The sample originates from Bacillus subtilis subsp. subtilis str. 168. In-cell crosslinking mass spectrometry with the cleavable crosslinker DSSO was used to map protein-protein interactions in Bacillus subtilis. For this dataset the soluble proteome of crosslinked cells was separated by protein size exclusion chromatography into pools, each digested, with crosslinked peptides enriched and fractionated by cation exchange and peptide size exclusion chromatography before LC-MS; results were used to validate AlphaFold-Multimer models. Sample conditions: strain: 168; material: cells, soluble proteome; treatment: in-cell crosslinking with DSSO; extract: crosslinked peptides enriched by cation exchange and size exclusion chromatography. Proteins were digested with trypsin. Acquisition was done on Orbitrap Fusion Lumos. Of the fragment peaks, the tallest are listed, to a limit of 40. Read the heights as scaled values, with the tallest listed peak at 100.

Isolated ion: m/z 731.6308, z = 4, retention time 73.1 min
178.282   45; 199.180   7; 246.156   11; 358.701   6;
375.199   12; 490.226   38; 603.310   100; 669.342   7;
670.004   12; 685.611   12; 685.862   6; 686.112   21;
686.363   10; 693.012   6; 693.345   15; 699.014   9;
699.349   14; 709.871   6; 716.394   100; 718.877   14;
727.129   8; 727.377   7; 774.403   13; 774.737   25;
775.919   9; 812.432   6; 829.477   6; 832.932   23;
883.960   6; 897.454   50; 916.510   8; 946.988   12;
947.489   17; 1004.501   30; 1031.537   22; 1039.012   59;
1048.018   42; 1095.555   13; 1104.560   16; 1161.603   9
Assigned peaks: 246.156 = y2, 358.701 = y6^2, 375.199 = y3, 490.226 = y4, 603.310 = y5, 669.342 = b11^2, 670.004 = b17^3, 699.014 = b18^3, 699.349 = b18^3 M+1, 709.871 = b12-H2O^2, 716.394 = y6, 718.877 = b12^2, 727.129 = precursor-H2O^4, 727.377 = precursor-NH3^4, 774.403 = b20^3, 774.737 = b20^3 M+1, 829.477 = y7, 832.932 = b14^2, 897.454 = b15^2, 916.510 = y8, 946.988 = b16^2, 947.489 = b16^2 M+1, 1004.501 = b17^2, 1031.537 = y9, 1039.012 = b18-H2O^2, 1048.018 = b18^2, 1095.555 = b19-H2O^2, 1104.560 = b19^2
Peptide call: EQMVQRPLHFAVIDEVDSILIDEAR
Estimated probability: 99%
Chemical formula: C128H207N35O41S
Backbone bonds with an ion: 12 of 24
Measured neutral mass: 2922.494 Da
Residues whose order the peaks leave open: E1-A11, I13-D14, A24-R25